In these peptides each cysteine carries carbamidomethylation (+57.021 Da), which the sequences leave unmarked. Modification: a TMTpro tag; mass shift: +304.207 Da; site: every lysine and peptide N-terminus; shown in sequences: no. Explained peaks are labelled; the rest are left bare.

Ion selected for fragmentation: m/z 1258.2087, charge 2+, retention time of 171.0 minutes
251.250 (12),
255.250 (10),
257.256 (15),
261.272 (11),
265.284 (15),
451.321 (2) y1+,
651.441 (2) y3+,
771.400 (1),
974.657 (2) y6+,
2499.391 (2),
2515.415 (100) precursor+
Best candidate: ILYMMDEINNPIITVK
Posterior probability: 60%
Other possibilities: -
Neutral mass: 2514.403 Da

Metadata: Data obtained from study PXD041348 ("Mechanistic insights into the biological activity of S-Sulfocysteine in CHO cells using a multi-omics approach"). The sample material stems from Cricetulus griseus. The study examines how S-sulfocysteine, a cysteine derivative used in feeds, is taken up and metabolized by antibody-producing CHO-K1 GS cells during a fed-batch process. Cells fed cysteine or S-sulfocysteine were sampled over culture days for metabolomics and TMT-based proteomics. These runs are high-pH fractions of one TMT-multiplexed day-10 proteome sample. Sample details: run type: fraction series; strain: CHO-K1 GS; material: cells; extract: tryptic peptides, high pH reversed-phase fraction; fraction: fraction 4. The digest was prepared with trypsin. The mass spectrometer used for acquisition was timsTOF Pro.